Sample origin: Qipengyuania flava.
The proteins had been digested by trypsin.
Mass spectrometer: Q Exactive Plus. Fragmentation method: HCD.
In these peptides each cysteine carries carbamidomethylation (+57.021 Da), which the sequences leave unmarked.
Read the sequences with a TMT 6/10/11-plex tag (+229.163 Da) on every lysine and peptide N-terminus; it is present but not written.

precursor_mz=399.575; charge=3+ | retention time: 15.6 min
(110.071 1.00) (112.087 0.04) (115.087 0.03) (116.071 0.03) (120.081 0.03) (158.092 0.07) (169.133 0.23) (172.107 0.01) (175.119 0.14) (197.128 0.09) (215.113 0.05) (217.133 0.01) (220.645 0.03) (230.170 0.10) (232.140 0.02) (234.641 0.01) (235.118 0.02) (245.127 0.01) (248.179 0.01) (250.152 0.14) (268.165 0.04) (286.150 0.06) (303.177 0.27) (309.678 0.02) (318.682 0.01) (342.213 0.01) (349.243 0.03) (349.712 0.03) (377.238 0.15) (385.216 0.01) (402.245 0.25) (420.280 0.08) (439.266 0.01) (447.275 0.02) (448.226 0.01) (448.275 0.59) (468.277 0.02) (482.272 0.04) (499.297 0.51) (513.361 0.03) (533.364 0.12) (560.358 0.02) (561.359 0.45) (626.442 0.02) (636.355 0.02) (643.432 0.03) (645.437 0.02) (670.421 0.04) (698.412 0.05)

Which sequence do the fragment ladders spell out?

At charge 3+, a precursor m/z of 399.575 gives a neutral mass of 1195.703 Da.

The y ladder begins at 19.018 (water plus a proton) and is read from the C-terminus:
y1 175.119: +156.101 = R
y2 232.140: +57.021 = G
y3 303.177: +71.037 = A
y4 402.245: +99.068 = V
y5 499.297: +97.052 = P
y6 636.355: +137.058 = H
Final y -> MH+: 560.36 = residues left unassigned

b ladder (N-terminus first), start = proton (1.007):
b1 377.238: +376.231 = F with the terminal +229.16
b2 448.275: +71.037 = A
b3 561.359: +113.084 = L/I
b4 698.412: +137.053 = H

It matches FAIHPVAGR, which is 1195.703 Da by calculation. The ladders do not distinguish L from I.

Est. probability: 0.99
Peak labels: 175.119 y1 | 232.140 y2 | 303.177 y3 | 402.245 y4 | 499.297 y5 | 250.152 y5^2+ | 636.355 y6 | 318.682 y6^2+ | 377.238 b1 | 448.275 b2 | 561.359 b3 | 698.412 b4 | 349.712 b4^2+ | 158.092 y1-NH3 | 215.113 y2-NH3 | 286.150 y3-NH3 | 385.216 y4-NH3 | 482.272 y5-NH3 | 349.243 a1 | 420.280 a2 | 533.364 a3 | 670.421 a4 | 169.133 PV-CO internal | 197.128 PV internal | 235.118 HP internal | 268.165 PVA internal | 110.071 imm H | 112.087 imm R-NH3 | 120.081 imm F | 230.170 tag ion